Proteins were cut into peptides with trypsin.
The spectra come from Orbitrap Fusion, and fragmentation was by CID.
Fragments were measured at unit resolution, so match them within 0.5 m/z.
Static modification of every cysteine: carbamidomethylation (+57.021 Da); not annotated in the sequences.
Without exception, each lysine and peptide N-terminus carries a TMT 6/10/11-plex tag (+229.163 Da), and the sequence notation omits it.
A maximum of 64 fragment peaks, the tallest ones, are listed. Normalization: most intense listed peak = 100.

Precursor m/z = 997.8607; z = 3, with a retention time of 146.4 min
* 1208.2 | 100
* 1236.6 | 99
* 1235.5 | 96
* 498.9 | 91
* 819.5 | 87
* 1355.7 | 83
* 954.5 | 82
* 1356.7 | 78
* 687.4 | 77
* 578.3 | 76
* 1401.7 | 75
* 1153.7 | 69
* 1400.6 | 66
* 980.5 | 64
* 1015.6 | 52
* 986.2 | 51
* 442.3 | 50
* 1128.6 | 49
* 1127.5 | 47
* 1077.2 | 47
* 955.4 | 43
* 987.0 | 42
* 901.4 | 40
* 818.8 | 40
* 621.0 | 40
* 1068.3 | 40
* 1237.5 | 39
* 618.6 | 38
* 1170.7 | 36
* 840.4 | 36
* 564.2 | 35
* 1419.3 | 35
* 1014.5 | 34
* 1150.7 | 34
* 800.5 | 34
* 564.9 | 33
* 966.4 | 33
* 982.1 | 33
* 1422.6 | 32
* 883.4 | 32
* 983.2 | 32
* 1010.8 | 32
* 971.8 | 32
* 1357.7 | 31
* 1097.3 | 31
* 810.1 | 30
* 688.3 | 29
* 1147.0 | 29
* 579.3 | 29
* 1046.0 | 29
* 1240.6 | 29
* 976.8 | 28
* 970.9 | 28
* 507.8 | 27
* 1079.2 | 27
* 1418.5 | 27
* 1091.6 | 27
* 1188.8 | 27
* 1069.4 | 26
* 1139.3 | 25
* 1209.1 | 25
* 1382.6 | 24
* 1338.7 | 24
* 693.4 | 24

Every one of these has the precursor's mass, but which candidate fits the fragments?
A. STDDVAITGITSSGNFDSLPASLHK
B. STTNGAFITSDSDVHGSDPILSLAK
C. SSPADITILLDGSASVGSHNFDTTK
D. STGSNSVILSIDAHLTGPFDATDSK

It's C: SSPADITILLDGSASVGSHNFDTTK. The b and y ion matches total 3 for A, 5 for B, 17 for C and 2 for D.

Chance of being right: 99%
Interpreted peaks: [(578.3, "y3"), (693.4, "y4"), (840.4, "y5"), (954.5, "y6"), (1091.6, "y7"), (1235.5, "y9"), (818.8, "y14++"), (1046.0, "y18++"), (687.4, "b5"), (800.5, "b6"), (901.4, "b7"), (1014.5, "b8"), (507.8, "b8++"), (1127.5, "b9"), (1240.6, "b10"), (1355.7, "b11"), (883.4, "b7-H2O"), (1338.7, "y24++ or b11-NH3"), (579.3, "y3 isotope"), (688.3, "b5 isotope"), (955.4, "y6 isotope"), (1356.7, "b11 isotope")]